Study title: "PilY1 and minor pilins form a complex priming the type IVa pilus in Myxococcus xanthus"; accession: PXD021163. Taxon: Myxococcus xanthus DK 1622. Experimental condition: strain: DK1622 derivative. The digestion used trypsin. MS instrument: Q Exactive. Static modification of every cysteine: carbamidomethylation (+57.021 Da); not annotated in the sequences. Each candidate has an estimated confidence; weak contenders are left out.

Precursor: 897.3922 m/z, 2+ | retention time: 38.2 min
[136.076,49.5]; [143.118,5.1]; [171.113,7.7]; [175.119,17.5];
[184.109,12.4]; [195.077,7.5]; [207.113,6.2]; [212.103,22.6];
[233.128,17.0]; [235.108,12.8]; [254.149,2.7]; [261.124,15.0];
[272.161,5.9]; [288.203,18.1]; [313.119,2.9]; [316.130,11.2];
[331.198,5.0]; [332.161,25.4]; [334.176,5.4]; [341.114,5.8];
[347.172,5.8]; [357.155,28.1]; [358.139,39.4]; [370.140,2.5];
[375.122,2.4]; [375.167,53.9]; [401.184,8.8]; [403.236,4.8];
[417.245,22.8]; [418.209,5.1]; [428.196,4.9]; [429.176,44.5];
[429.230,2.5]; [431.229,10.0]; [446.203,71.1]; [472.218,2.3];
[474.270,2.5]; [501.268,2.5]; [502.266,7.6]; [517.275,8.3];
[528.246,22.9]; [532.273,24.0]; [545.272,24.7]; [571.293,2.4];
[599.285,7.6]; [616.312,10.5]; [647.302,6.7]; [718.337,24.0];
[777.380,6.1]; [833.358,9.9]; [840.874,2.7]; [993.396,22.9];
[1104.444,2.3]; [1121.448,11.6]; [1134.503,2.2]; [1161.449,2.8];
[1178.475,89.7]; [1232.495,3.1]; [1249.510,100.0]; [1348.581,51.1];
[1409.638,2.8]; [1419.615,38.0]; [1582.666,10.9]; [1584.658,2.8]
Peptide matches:
#1 NPYAVAGQCDADDELR [very high]
Modified residues: only the fixed ones; Chemical formula: C73H112N22O29S; Monoisotopic mass: 1792.7686 Da; Mass error: +0.7 ppm; Intensity explained: 91%; Cleavages seen: 14 of 15; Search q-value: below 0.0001; Protein: Lipoprotein (MXAN_1477, Q1DC89); Protein's organism: Myxococcus xanthus
Peak assignments:
175.12,y1
288.20,y2
417.25,y3
532.27,y4
647.30,y5
718.34,y6
833.36,y7
993.40,y8
1121.45,y9
1178.48,y10
1249.51,y11
1348.58,y12
1419.62,y13
212.10,b2
375.17,b3
446.20,b4
545.27,b5
616.31,b6
1161.45,y10-NH3
1232.50,y11-NH3
195.08,b2-NH3
357.16,b3-H2O
358.14,b3-NH3
428.20,b4-H2O
429.18,b4-NH3
528.25,b5-NH3
599.29,b6-NH3
184.11,a2
347.17,a3
418.21,a4
517.28,a5
143.12,internal AV-CO
171.11,internal AV
207.11,internal YA-CO
233.13,internal PY-CO
235.11,internal YA
261.12,internal PY
332.16,internal PYA
334.18,internal YAV
431.23,internal PYAV
502.27,internal PYAVA
136.08,immonium Y